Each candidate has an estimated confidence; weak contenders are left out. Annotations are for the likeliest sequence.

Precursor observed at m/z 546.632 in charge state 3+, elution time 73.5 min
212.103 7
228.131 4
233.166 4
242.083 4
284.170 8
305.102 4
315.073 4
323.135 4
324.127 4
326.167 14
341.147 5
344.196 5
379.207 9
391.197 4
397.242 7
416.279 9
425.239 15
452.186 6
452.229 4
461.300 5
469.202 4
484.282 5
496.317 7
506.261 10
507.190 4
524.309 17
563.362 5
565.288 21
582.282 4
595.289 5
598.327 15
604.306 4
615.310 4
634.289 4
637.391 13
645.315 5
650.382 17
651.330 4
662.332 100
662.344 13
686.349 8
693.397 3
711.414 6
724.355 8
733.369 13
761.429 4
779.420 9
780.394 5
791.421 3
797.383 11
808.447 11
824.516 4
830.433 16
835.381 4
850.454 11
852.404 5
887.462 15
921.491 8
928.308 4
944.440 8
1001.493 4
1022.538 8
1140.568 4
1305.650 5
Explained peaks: {"379.207": "y3 +GFR", "565.288": "y4 +W", "662.344": "y5 +P", "733.369": "y6 +A", "830.433": "y7 +P", "887.462": "y8 +G", "1001.493": "y9 +N", "326.167": "b3 +PLD", "425.239": "b4 +V", "524.309": "b5 +V", "637.391": "b6 +L", "808.447": "b8 +NG", "645.315": "y5-NH3", "791.421": "b8-NH3", "397.242": "a4", "452.229": "PAPW internal"}
Possible sequences:
1. PLDVVLNGPAPWGFR	0.99
Modified residues: none; Elemental formula: C78H116N20O19; Calculated mass: 1636.8726 Da; Explained intensity: 32%; Backbone bonds with an ion: 10 of 14; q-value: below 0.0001

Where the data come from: Sample species: Oncorhynchus mykiss. Conditions of this sample: material: posterior intestinal mucosa; treatment: mock exposure (sterile tryptic soya broth); time: 3 days post exposure; extract: FASP tryptic digest. Digestion enzyme: trypsin. Analysis was carried out on TripleTOF 5600.